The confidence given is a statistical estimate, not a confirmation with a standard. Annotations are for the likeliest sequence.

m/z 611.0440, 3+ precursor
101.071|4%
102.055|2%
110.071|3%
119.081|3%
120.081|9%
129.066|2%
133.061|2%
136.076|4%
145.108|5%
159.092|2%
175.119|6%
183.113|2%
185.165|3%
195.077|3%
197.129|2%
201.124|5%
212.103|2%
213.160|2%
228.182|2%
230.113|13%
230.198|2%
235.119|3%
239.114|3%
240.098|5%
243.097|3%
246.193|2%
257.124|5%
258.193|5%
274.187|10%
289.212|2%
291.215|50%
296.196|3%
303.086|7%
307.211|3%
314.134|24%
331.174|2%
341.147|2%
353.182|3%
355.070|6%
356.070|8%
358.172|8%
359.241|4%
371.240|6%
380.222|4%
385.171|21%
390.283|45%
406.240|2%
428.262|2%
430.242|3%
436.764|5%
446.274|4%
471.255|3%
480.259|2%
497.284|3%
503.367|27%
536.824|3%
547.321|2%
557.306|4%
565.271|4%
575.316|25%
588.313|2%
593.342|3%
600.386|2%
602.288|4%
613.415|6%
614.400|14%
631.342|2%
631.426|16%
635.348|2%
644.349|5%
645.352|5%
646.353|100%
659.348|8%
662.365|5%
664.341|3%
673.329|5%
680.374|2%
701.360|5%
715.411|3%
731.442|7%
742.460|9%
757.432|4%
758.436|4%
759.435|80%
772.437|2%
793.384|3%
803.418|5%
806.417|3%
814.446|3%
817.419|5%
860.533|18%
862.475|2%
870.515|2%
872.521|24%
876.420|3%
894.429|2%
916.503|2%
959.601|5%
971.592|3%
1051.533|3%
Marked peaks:
291.215  y1
390.283  y2
503.367  y3
631.426  y4
860.533  y6
959.601  y7
258.193  b1
359.241  b2
446.274  b3
575.316  b4
646.353  b5
759.435  b6
872.521  b7
971.592  b8
274.187  y1-NH3
613.415  y4-H2O
614.400  y4-NH3
742.460  y5-NH3
428.262  b3-H2O
557.306  b4-H2O
230.198  a1
547.321  a4
731.442  a6
183.113  int(VT-H2O)
185.165  int(LV-CO)
201.124  int(VT)
212.103  int(TQ-H2O)
213.160  int(LV)
230.113  int(TQ)
257.124  int(QQ)
358.172  int(TQQ)
471.255  int(TQQL)
101.071  imm. Q
102.055  imm. E
145.108  whole tag
Sequence: (itraq4)-ITSEALLVTQQLVK(itraq4) (99%)
PTMs: an iTRAQ 4-plex tag on the N-terminus and an iTRAQ 4-plex tag on K14
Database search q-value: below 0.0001
Protein match: Cullin-associated NEDD8-dissociated protein 1 (Cand1, Q6ZQ38)
Location: 535-548
Stretches of unproven order: T9-Q10

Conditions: The sample is from Mus musculus. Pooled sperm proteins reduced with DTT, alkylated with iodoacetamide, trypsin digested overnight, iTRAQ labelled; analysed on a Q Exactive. The protease here was trypsin. Spectra from Q Exactive.